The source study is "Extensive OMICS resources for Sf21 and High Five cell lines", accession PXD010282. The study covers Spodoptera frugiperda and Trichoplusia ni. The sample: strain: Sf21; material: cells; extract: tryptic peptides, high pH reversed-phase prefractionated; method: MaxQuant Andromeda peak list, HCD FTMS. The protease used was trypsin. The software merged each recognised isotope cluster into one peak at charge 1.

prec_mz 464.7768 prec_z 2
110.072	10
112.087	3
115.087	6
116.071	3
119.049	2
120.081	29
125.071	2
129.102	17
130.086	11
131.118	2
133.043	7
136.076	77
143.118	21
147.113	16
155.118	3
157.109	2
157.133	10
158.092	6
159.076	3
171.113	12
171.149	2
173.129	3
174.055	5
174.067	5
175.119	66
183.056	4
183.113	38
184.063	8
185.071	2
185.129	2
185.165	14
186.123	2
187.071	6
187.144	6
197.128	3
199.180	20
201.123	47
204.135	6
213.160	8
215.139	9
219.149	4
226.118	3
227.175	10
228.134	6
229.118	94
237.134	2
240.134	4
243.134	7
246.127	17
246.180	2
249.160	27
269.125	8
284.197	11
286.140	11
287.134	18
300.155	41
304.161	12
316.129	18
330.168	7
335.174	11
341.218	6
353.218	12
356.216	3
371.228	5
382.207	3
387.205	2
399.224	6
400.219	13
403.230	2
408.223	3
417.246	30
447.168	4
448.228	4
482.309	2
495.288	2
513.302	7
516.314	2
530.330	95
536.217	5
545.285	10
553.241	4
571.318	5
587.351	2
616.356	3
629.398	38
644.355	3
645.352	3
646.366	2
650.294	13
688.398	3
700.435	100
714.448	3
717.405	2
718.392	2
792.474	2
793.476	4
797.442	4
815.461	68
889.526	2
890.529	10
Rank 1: LDAVLLER
Probability correct: 99%
Competing matches: nothing close
Modified residues: none; Intensity explained: 60%; Cleavages seen: 7 of 7; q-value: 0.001; Protein match: MTOR-associated protein MEAK7 (LOC118277117, A0A9R0DFS3); Protein's organism: Spodoptera frugiperda; Measured neutral mass: 927.539 Da; Order not fixed by the main ion series: none
Peak annotations: 700.44 = y6 | 530.33 = y4 | 229.12 = b2 | 815.46 = y7 | 175.12 = y1 | 201.12 = a2 | 300.16 = b3 | 629.40 = y5 | 417.25 = y3 | 143.12 = int(AV-CO) | 199.18 = int(LL-CO) | 287.13 = y2-NH3 | 185.17 = int(VL-CO) | 400.22 = y3-NH3 | 171.11 = int(AV) | 304.16 = y2 | 286.14 = int(DAV) | 284.20 = int(AVL) | 227.18 = int(LL) | 215.14 = int(LE-CO) | 213.16 = int(VL) | 243.13 = int(LE) | 513.30 = y4-NH3 | 399.22 = b4 | 187.07 = int(DA) | 158.09 = y1-NH3 | 371.23 = a4 | 356.22 = int(LLE) | 159.08 = int(DA-CO) | 112.09 = imm(R-NH3) | 157.11 = y1-H2O